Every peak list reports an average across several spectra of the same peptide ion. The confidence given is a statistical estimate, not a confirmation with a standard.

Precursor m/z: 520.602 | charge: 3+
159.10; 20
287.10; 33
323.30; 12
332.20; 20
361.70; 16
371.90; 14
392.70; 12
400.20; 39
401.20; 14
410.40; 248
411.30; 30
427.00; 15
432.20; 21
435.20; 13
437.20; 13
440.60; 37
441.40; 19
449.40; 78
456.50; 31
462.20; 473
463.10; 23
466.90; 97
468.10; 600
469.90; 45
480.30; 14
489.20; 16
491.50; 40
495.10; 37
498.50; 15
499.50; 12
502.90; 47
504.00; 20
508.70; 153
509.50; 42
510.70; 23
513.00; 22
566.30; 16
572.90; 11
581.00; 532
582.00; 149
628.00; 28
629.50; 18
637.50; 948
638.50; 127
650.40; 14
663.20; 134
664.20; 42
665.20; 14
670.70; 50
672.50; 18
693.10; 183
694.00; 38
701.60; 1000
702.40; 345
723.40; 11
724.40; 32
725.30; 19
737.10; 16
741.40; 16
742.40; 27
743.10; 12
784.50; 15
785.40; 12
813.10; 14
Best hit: SAQINNIRPEFDR - confident
PTMs: none; Elemental formula: C66H106N22O22; Theoretical neutral mass: 1558.7852 Da; Intensity explained: 64%; Protein: 2-methylcitrate dehydratase (prpD, P77243); Position in protein: 2-14
Peaks accounted for: b3 287.10, y5^2+ 332.20, b4 400.20, b4 M+1 401.20, y6^2+ 410.40, b8^2+ 449.40, y7^2+ 466.90, y11^3+ 468.10, y9^2+ 581.00, y10^2+ 637.50, y5 663.20, y5 M+1 664.20, b12^2+ or y11-17^2+ 693.10, y11^2+ 701.60

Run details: The sample was taken from Escherichia coli. Method used for fragmentation: CID. Fragment m/z values are accurate only to about 0.5.